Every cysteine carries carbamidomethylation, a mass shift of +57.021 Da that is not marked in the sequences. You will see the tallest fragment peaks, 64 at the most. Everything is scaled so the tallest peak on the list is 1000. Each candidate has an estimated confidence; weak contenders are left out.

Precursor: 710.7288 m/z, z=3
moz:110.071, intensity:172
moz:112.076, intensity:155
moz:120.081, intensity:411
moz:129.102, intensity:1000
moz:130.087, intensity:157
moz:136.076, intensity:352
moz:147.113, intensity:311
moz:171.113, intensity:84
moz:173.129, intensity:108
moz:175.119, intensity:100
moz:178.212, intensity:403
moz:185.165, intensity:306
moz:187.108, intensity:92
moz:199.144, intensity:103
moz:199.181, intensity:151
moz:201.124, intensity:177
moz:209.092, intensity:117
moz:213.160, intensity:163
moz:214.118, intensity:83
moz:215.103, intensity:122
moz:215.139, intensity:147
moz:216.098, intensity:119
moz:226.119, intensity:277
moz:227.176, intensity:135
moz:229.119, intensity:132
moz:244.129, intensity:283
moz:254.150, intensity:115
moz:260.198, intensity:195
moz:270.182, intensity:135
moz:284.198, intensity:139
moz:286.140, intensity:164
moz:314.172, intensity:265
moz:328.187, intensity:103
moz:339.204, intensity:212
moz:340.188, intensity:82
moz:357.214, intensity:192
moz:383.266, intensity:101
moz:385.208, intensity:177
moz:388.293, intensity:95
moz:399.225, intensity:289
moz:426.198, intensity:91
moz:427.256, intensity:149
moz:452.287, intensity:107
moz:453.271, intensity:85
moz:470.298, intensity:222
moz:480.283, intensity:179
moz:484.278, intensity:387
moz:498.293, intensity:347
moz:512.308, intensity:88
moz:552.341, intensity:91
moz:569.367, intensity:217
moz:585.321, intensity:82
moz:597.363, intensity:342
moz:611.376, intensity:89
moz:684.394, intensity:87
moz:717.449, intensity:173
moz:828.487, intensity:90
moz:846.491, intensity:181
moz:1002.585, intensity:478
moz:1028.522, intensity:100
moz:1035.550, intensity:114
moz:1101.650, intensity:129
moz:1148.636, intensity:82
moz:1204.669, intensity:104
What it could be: no peptide assigned

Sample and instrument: Material from Borreliella burgdorferi was analysed. Recorded for this sample: run type: fraction series; strain: B31-5A4; extract: total proteome, high pH reversed-phase fractionation; fraction: fraction 9.